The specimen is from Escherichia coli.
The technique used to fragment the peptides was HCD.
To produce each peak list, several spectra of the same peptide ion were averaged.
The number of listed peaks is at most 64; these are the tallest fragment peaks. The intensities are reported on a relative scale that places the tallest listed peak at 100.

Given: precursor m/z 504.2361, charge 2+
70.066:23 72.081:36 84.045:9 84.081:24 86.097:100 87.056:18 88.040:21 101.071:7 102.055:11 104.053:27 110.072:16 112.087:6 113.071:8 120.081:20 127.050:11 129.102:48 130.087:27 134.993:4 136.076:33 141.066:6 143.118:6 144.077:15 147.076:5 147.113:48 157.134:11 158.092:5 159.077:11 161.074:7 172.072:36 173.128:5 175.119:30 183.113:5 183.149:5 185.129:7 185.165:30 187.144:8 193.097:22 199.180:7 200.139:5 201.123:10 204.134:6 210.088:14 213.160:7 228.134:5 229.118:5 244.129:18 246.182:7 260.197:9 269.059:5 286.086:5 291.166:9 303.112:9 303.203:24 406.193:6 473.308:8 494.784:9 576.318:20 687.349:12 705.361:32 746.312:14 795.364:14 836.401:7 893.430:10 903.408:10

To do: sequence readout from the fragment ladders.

Since the precursor at m/z 504.2361 has charge 2+, its neutral mass is 1006.458 Da.

y fragments, read from the C-terminus, starting with one water and one proton (19.018):
y1 147.113: +128.095 = K
y2 246.182: +99.069 = V
y3 303.203: +57.021 = G
y5 473.308: +170.105 = a gap, perhaps A + V, or G + L/I
y6 576.318: +103.010 = C
y7 705.361: +129.043 = E
y8 836.401: +131.040 = M
y9 893.430: +57.029 = G
Subtracting the last y ion from MH+: 114.03 = N

b ladder, read from the N-terminal end, beginning with a proton (1.007):
b2 172.072: +171.065 = a gap, perhaps G + N
b3 303.112: +131.040 = M

Together the steps give NGMEC[170.105 Da]GVK, with each open stretch written as its mass.

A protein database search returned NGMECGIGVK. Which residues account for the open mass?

Gap 170.105 -> GI (170.106)
Total: 1006.458 Da calculated, 1006.458 Da from the precursor.

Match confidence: 0.99
Matched peaks:
y1: 147.11
y2: 246.18
y3: 303.20
y5: 473.31
y6: 576.32
y7: 705.36
y8: 836.40
y9: 893.43
b2: 172.07
b3: 303.11
y1-H2O: 129.10
y1-NH3: 130.09
y7-H2O: 687.35
b3-NH3: 286.09
a1: 87.06
a2: 144.08
int(GIG): 228.13
immonium V: 72.08
immonium E-H2O: 84.05
immonium K-NH3: 84.08
immonium L/I: 86.10
immonium E: 102.06
immonium M: 104.05